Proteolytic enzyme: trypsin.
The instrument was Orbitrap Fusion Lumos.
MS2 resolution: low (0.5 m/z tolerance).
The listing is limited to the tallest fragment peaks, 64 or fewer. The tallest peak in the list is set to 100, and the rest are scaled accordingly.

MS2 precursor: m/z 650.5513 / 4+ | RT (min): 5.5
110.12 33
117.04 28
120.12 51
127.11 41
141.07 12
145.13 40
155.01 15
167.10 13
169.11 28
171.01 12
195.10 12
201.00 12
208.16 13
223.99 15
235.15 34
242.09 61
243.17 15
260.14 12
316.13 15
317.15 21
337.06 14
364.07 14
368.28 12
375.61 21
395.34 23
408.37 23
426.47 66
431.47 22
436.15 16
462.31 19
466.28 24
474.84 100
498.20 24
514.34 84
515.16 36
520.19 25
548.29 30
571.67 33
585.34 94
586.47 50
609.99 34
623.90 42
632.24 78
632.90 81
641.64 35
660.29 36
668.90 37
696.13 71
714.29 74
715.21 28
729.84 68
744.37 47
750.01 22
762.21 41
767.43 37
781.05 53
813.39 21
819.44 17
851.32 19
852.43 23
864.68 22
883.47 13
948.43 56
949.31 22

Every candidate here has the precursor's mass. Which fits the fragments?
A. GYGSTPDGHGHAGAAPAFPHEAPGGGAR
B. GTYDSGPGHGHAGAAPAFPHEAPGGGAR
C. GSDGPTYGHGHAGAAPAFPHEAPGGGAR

The answer is GSDGPTYGHGHAGAAPAFPHEAPGGGAR, option C.

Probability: 99%
Annotation:
- y10²⁺, 474.84
- y7, 585.34
- y6, 514.34
- y8, 714.29
- b22³⁺ or y22³⁺, 696.13
- b3-H2O, 242.09
- y10, 948.43
- y25³⁺, 781.05
- imm F, 120.12
- b2, 145.13
- y17²⁺, 767.43
- b15²⁺, 668.90
- y21³⁺, 641.64
- imm H, 110.12
- y11²⁺, 548.29
- y8 M+1, 715.21
- a2, 117.04
- y10 M+1, 949.31
- y19²⁺, 864.68
- b4, 317.15
- y9, 851.32
- y26³⁺, 819.44
- b3, 260.14